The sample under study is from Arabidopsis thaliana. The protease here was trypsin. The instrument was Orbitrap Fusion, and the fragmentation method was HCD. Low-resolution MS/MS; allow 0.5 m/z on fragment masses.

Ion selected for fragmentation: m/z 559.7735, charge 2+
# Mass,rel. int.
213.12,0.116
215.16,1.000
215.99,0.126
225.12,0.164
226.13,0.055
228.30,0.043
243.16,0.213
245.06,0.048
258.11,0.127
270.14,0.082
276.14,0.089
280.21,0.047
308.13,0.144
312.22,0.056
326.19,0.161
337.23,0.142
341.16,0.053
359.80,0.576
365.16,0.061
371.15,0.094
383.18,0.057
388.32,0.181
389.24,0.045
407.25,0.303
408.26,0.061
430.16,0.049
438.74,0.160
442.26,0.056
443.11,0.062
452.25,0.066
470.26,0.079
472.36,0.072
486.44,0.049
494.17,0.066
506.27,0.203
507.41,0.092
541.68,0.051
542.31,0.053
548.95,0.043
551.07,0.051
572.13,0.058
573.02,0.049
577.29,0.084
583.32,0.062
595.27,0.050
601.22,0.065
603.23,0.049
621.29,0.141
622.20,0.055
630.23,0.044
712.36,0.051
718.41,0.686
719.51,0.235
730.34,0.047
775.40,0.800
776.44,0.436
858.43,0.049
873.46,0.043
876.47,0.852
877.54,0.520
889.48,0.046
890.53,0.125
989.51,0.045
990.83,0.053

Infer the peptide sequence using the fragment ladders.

Precursor: m/z 559.7735; charge: 2+; neutral mass: 1117.532 Da.

y ions in order from the C-terminus, measured from water plus a proton (19.018):
y2 276.14: +257.12 = a mass that would fit A + W, or E + K/Q, or R + T
y3 407.25: +131.11 = M
y4 506.27: +99.02 = V
y5 621.29: +115.02 = D
y6 718.41: +97.12 = P
y7 775.40: +56.99 = G
y8 876.47: +101.07 = T
y9 989.51: +113.04 = L/I
Final y -> MH+: 129.03 = E

b-ion series, N-terminus onward, starting at 1.007 (a proton):
b2 243.16: +242.15 = a mass that would fit E + L/I, or K/Q + N
b(n) 712.36: +469.20 = residues not identified by this step
Last b ion to whole peptide (MH+, less water): 388.17 = residues not identified by this step

Reading, N- to C-terminus: ELTGPDVM[257.12 Da] (unresolved stretches are given as masses). Read L as L or I.

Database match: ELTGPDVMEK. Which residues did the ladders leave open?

EK weighs 257.138, for the gap of 257.12.
Total: 1117.533 Da calculated, 1117.532 Da from the precursor.

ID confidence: 0.99
Peak identities: 276.14: y2, 407.25: y3, 506.27: y4, 621.29: y5, 718.41: y6, 359.80: y6^2, 775.40: y7, 388.32: y7^2, 876.47: y8, 438.74: y8^2, 989.51: y9, 243.16: b2, 712.36: b7, 258.11: y2-H2O, 603.23: y5-H2O, 858.43: y8-H2O, 225.12: b2-H2O, 326.19: b3-H2O, 383.18: b4-H2O, 595.27: b6-H2O, 215.16: a2, 470.26: a5, 408.26: y3 M+1, 507.41: y4 M+1, 622.20: y5 M+1, 719.51: y6 M+1, 776.44: y7 M+1, 877.54: y8 M+1